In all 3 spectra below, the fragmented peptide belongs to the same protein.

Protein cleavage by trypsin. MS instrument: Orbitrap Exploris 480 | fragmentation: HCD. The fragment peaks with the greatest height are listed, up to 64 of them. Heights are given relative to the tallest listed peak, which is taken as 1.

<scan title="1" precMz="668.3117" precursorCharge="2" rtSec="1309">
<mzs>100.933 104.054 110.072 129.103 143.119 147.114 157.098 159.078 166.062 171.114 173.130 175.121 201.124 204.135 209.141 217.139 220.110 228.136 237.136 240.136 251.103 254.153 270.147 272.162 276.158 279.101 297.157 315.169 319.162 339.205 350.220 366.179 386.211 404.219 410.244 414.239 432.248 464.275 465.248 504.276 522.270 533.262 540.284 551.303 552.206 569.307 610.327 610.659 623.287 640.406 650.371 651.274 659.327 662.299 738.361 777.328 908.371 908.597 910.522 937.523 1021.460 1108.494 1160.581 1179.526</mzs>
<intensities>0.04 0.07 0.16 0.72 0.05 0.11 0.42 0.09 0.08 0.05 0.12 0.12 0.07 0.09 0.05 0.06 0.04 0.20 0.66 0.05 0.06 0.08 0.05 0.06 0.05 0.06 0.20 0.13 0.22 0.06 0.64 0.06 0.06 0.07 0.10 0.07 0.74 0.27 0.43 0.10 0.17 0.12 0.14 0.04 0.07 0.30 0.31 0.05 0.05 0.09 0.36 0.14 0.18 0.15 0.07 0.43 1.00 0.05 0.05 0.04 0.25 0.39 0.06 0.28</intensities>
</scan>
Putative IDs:
1. GVASIMDEEQEK (confidence 99%)
Peak labels: 147.114 (y1) | 276.158 (y2) | 404.219 (y3) | 533.262 (y4) | 662.299 (y5) | 777.328 (y6) | 908.371 (y7) | 1021.460 (y8) | 1108.494 (y9) | 1179.526 (y10) | 157.098 (b2) | 228.136 (b3) | 315.169 (b4) | 386.211 (y3-18) | 297.157 (b4-18) | 410.244 (b5-18) | 129.103 (a2) | 143.119 (int. VA-28) | 159.078 (int. AS) | 171.114 (int. VA) | 173.130 (int. SI-28) | 201.124 (int. SI) | 254.153 (int. ASI-18) | 272.162 (int. ASI) | 104.054 (imm M)

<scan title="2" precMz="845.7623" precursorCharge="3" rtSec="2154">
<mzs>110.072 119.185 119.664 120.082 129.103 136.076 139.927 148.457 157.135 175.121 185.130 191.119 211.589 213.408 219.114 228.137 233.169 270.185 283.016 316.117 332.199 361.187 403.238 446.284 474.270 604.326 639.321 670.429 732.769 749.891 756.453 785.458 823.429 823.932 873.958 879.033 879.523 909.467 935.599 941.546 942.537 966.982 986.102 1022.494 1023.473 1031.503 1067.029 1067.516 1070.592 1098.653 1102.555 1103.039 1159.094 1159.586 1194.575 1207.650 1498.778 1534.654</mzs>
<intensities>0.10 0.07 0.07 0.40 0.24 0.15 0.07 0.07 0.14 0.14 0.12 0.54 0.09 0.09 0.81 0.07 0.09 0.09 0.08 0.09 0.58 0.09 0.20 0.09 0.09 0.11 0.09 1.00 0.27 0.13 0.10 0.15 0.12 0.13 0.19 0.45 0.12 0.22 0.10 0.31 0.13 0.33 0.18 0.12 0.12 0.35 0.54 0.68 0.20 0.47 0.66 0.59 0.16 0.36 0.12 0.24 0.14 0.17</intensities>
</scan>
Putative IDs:
1. AFLAAEDATFYQHEGVDPTAILR (confidence 99%)
Peak labels: 175.121 (y1) | 670.429 (y6) | 785.458 (y7) | 941.546 (y9) | 1070.592 (y10) | 1207.650 (y11) | 604.326 (y11^2) | 1498.778 (y13) | 749.891 (y13^2) | 823.429 (y14^2) | 873.958 (y15^2) | 909.467 (y16^2) | 966.982 (y17^2) | 1031.503 (y18^2) | 1067.029 (y19^2) | 1102.555 (y20^2) | 1159.094 (y21^2) | 219.114 (b2) | 332.199 (b3) | 403.238 (b4) | 474.270 (b5) | 1022.494 (y18-18^2) | 1023.473 (b19-18^2) | 191.119 (a2) | 157.135 (int. LA-28) | 185.130 (int. LA) | 316.117 (int. AED) | 110.072 (imm H) | 120.082 (imm F) | 136.076 (imm Y) | 823.932 (y14^2 iso1) | 1159.586 (y21^2 iso1)

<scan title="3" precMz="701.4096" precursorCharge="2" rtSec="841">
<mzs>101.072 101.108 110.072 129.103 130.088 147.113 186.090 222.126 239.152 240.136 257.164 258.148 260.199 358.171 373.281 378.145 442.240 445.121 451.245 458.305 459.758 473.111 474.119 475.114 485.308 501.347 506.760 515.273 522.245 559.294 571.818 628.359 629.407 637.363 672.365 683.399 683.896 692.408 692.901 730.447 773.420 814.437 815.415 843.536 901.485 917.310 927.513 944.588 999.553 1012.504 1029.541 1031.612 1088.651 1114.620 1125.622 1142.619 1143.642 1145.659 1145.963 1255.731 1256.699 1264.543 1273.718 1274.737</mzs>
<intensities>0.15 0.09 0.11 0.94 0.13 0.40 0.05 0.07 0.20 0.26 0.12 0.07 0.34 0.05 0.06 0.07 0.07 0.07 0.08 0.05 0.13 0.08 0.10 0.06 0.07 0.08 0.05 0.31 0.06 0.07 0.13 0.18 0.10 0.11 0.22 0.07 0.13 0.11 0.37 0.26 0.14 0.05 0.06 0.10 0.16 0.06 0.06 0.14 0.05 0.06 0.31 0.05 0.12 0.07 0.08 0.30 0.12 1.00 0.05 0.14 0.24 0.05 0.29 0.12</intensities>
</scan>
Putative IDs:
1. KQGGSTITQQIIK (confidence 99%)
Peak labels: 147.113 (y1) | 260.199 (y2) | 373.281 (y3) | 501.347 (y4) | 629.407 (y5) | 730.447 (y6) | 843.536 (y7) | 944.588 (y8) | 1031.612 (y9) | 1088.651 (y10) | 1145.659 (y11) | 1273.718 (y12) | 637.363 (y12^2) | 257.164 (b2) | 559.294 (b6) | 672.365 (b7) | 773.420 (b8) | 901.485 (b9) | 451.245 (b9^2) | 1029.541 (b10) | 515.273 (b10^2) | 1142.619 (b11) | 571.818 (b11^2) | 1255.731 (b12) | 628.359 (b12^2) | 129.103 (y1-18) | 130.088 (y1-17) | 1256.699 (y12-17) | 239.152 (b2-18) | 240.136 (b2-17) | 442.240 (b9-18^2) | 1012.504 (b10-17) | 506.760 (b10-17^2) | 101.108 (a1) | 692.408 (precursor-18^2) | 692.901 (precursor-17^2) | 186.090 (int. QG) | 358.171 (int. TQQ) | 101.072 (imm Q)

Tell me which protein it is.
Penicillin-binding protein (C3Y92_04585, A0A4P6HHR4, Solidesulfovibrio carbinolicus).

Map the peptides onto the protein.
AFLAAEDATFYQHEGVDPTAILR (82-104), KQGGSTITQQIIK (116-128), GVASIMDEEQEK (770-781).

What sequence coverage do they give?
Of the 802 residues in the protein, the peptides cover 48, or 6%.